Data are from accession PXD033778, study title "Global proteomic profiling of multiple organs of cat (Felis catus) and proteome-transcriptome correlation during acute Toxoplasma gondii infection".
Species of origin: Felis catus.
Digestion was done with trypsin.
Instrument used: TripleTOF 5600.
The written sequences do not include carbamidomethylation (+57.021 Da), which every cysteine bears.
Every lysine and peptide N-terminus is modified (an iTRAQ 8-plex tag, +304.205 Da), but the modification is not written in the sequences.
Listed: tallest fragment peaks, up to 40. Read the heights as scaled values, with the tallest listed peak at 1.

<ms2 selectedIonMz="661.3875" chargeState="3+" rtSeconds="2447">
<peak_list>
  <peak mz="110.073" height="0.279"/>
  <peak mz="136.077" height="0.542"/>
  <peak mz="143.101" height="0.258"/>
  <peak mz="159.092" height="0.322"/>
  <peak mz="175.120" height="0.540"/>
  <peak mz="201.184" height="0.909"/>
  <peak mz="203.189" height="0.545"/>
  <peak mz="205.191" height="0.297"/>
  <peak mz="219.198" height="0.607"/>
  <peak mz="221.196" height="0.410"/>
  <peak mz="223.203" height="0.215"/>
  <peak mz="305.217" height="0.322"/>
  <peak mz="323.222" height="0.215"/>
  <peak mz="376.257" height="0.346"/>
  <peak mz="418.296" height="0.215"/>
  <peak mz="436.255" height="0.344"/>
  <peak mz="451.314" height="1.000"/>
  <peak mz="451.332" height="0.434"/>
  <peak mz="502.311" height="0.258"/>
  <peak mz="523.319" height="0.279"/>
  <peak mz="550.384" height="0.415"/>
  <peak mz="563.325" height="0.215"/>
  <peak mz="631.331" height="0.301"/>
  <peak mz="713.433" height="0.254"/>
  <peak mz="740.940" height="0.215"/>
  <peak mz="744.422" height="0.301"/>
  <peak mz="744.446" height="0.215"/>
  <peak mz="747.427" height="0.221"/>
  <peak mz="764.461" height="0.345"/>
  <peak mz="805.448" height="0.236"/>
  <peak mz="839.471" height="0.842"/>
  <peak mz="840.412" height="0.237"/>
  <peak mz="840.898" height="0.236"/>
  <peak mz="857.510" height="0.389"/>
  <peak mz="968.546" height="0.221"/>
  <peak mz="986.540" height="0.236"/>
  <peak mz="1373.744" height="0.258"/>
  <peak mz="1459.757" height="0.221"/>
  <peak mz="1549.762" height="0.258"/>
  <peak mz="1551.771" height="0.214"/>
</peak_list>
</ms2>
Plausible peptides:
1) MKQEILEEVVR (very high)
Mods: only the fixed ones
Molecular formula: C73[13C]14H152N22[15N]2O25S
Bond coverage: 8 of 10
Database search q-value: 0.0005
Source protein: Ena/VASP-like protein (EVL, A0ABI7ZIR9)
Position in protein: 422-432
Organism: Felis catus
Peak identities: y1 at 175.120; b1 at 436.255; b4^2+ at 563.325; y5 at 631.331; b7^2+ at 740.940; y6 at 744.422; b8^2+ at 805.448; y7 at 857.510; y8-H2O at 968.546; y8 at 986.540